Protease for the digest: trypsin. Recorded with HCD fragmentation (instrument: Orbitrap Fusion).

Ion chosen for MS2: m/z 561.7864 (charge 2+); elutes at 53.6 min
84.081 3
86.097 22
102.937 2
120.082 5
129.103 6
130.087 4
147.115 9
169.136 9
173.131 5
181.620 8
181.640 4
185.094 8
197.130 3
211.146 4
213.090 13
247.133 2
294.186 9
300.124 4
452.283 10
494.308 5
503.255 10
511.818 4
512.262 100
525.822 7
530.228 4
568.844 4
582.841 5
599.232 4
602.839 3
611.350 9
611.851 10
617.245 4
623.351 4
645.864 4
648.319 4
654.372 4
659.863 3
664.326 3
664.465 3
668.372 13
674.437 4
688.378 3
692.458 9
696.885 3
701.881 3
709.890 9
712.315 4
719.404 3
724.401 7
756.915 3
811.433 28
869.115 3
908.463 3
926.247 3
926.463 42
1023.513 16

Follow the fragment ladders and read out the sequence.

Since the precursor at m/z 561.7864 has charge 2+, its neutral mass is 1121.558 Da.

From the C-terminus, the y series, with water plus one proton (19.018) as its origin:
y1 147.115: +128.097 = K
y2 294.186: +147.071 = F
y4 494.308: +200.122 = a gap (could be L/I + S, or T + V, in either order)
y5 623.351: +129.043 = E
y6 724.401: +101.050 = T
y7 811.433: +87.032 = S
y8 926.463: +115.030 = D
y9 1023.513: +97.050 = P
Step from the last y ion to MH+: 99.05 = V

What the steps support is VPDSTE{200.122}FK; they leave the rest open.

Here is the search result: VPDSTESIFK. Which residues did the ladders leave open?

200.122: SI, 200.116 by calculation
Total: 1121.560 Da calculated, 1121.558 Da from the precursor.

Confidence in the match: high
Fragment annotation: 84.081 (Imm-K-17), 86.097 (Imm-L/I), 120.082 (Imm-F), 129.103 (y1-18), 130.087 (y1-17), 147.115 (y1), 169.136 (a2), 185.094 (PD-28 internal), 197.130 (b2), 213.090 (PD internal), 294.186 (y2), 300.124 (PDS internal), 494.308 (y4), 503.255 (y9-18^2), 512.262 (y9^2), 623.351 (y5), 724.401 (y6), 811.433 (y7), 926.463 (y8), 1023.513 (y9)